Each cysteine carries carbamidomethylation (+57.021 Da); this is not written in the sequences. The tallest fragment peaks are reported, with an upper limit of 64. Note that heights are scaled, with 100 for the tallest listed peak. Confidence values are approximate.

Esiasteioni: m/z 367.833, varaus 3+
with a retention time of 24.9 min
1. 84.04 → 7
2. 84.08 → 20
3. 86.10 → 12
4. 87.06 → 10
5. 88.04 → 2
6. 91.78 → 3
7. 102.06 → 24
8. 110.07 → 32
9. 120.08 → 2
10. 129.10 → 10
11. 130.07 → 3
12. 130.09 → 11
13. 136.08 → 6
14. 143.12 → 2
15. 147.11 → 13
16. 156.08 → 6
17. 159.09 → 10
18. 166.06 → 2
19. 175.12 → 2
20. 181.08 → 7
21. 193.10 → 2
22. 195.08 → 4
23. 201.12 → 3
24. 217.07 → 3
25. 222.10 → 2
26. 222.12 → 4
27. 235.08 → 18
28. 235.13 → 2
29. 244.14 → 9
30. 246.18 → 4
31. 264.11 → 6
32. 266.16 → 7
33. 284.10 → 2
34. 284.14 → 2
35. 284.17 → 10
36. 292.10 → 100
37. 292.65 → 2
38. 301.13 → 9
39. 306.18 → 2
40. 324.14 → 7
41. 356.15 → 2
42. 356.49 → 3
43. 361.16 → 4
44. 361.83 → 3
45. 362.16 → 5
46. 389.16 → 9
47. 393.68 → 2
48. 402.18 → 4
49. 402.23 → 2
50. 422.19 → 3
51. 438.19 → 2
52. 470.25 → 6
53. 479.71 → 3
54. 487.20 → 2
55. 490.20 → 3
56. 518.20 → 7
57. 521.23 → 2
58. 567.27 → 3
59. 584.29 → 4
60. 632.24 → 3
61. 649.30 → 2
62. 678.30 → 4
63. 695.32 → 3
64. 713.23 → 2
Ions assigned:
147.11,y1 +K
284.17,y2 +H
470.25,y3 +W
584.29,y4 +N
292.65,y4^2
235.08,b2 +HN(-nh3)
292.10,b3 +G
389.16,b4 +P
195.08,b4^2
518.20,b5 +E
632.24,b6 +N
129.10,y1-H2O
130.09,y1-NH3
266.16,y2-H2O
567.27,y4-NH3
284.14,y4-NH3^2
695.32,y5-H2O
217.07,b2-H2O
264.11,a3
361.16,a4
490.20,a5
361.83,p-H2O^3
362.16,p-NH3^3
301.13,int. NW
324.14,int. WH
438.19,int. NWH
84.04,imm(E-H2O)
84.08,imm(K-NH3)
87.06,imm(N)
102.06,imm(E)
110.07,imm(H)
159.09,imm(W)
Peptide candidates:
1. HN(-nh3)GPENWHK, favoured
Neutral mass: 1100.477 Da

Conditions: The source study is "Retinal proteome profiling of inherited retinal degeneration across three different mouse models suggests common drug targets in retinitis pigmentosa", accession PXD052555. The sample was obtained from Mus musculus. Sample conditions: material: retina; genotype: Pde6b rd10 homozygous; health: retinitis pigmentosa model; time: postnatal day 38; setting: dark rearing to postnatal day 28, then cyclic light rearing for 9 days; sex: female. The digestion used trypsin. Spectra from Q Exactive, fragmentation method HCD.